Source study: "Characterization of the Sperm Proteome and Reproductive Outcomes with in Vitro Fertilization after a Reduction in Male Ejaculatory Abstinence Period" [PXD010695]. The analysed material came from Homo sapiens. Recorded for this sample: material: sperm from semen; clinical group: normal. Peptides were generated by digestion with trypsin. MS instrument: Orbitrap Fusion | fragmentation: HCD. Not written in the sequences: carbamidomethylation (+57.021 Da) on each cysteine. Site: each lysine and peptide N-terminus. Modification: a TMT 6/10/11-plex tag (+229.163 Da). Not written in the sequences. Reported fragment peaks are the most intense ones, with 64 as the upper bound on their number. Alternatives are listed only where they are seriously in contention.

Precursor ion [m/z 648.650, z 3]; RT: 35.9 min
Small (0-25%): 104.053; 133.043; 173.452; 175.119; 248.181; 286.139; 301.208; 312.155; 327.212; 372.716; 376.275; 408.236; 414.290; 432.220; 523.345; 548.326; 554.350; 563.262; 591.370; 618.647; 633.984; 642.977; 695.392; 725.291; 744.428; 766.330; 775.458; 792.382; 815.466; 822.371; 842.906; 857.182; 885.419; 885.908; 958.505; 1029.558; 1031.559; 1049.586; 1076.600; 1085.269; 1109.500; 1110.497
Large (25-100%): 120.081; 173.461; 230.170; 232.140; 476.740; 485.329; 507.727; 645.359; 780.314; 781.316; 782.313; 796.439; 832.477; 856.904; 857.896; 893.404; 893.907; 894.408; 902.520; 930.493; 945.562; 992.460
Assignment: ALACVADVLGCMAEGR + a sodium ion in place of a proton (+21.982 Da) (site open) (confidence 0.90)
From protein: L-fucose kinase (FCSK, Q8N0W3); Species: Homo sapiens; Precursor neutral mass: 1942.928 Da
Annotated peaks: 104.05 -> Imm-M, 133.04 -> Imm-C(cam), 175.12 -> y1, 230.17 -> tag ion, 232.14 -> y2, 301.21 -> b1, 414.29 -> b2, 432.22 -> y4, 485.33 -> b3, 563.26 -> y5, 642.98 -> precursor-NH3^3, 645.36 -> b4, 744.43 -> b5, 780.31 -> y7, 815.47 -> b6, 822.37 -> y15^2, 893.40 -> y8, 992.46 -> y9